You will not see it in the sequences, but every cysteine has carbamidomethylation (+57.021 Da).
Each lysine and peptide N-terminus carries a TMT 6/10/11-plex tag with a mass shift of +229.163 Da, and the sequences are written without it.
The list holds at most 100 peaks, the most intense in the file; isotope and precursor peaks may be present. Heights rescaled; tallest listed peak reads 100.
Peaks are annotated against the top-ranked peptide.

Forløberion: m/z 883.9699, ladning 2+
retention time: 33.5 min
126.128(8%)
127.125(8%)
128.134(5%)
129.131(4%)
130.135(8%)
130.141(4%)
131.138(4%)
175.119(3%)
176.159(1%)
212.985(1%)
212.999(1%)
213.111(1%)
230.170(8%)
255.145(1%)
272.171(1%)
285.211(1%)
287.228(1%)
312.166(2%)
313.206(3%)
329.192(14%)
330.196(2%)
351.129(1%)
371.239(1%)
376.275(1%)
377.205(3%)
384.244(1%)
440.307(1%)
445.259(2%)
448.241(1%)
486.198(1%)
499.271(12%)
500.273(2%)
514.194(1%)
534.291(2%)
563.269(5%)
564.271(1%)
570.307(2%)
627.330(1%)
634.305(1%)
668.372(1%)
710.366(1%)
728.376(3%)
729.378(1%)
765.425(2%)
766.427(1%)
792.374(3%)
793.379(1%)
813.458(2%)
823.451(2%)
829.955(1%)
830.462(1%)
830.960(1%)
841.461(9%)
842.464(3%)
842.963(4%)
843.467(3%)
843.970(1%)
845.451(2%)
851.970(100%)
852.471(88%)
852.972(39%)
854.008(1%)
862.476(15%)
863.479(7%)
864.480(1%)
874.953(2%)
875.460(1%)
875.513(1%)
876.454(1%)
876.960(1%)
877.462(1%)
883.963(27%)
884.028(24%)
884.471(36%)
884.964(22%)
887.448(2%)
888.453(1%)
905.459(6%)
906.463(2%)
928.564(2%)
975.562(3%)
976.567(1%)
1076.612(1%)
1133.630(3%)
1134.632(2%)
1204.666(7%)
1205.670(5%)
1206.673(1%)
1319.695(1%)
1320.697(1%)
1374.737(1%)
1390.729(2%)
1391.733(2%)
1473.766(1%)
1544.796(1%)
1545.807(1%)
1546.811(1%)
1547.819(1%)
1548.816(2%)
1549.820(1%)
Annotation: y1 = 175.119; y2 = 272.171; y3 = 329.192; y6 = 668.372; y7 = 765.425; y8 = 862.476; y9 = 975.562; y10 = 1076.612; y11 = 1133.630; y12 = 1204.666; y13 = 1319.695; y14 = 1390.729; b1 = 377.205; b2 = 448.241; b3 = 563.269; b4 = 634.305; b6 = 792.374; b7 = 905.459; y2-NH3 = 255.145; y3-NH3 = 312.166; y8-NH3 = 845.451; b2-CH4SO = 384.244; b3-CH4SO = 499.271; b4-CH4SO = 570.307; b5-CH4SO = 627.330; b6-CH4SO = 728.376; b7-CH4SO = 841.461; b7-H2O = 887.448; b12-CH4SO = 1374.737; a7 = 877.462; parent-CH4SO 2+ = 851.970; parent 2+ = 883.963; internal PPPLE = 534.291; cleaved tag = 230.170; reporter ion = 126.128; reporter ion = 127.125; reporter ion = 128.134; reporter ion = 129.131; reporter ion = 130.135; reporter ion = 130.141; reporter ion = 131.138; y3 iso1 = 330.196; b3-CH4SO iso1 = 500.273; b3 iso1 = 564.271; b6-CH4SO iso1 = 729.378; y7 iso1 = 766.427; b6 iso1 = 793.379; b7-CH4SO iso1 = 842.464; b7-CH4SO iso2 = 843.467; parent-CH4SO 2+ iso1 = 852.471; parent-CH4SO 2+ iso2 = 852.972; y8 iso1 = 863.479; y8 iso2 = 864.480; parent 2+ iso1 = 884.471; b7-H2O iso1 = 888.453; b7 iso1 = 906.463; y9 iso1 = 976.567; y11 iso1 = 1134.632; y12 iso1 = 1205.670; y12 iso2 = 1206.673; y13 iso1 = 1320.697; y14 iso1 = 1391.733
Leading candidate: M[Oxidation]ADAGTLPPPLEGPR, probability 0.99
Chemical formula: C74[13C]4H128N19[15N]O24S
Theoretical neutral mass: 1765.9236 Da
Mass error: +1.0 ppm
Share of listed intensity explained: 84%
Cleavages seen: 12 of 14
Measured neutral mass: 1765.925 Da
Residues the ladder does not order: P10-E12

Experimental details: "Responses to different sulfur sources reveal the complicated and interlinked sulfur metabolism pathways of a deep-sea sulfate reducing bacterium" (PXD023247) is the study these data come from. The sample originates from Oceanidesulfovibrio marinus. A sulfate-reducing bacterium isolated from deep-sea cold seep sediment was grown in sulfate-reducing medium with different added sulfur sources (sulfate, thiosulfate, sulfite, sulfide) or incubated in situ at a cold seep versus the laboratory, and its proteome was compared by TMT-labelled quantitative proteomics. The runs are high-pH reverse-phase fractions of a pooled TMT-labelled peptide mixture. Enzyme used for proteolysis: trypsin. Acquisition: HCD on Q Exactive Plus.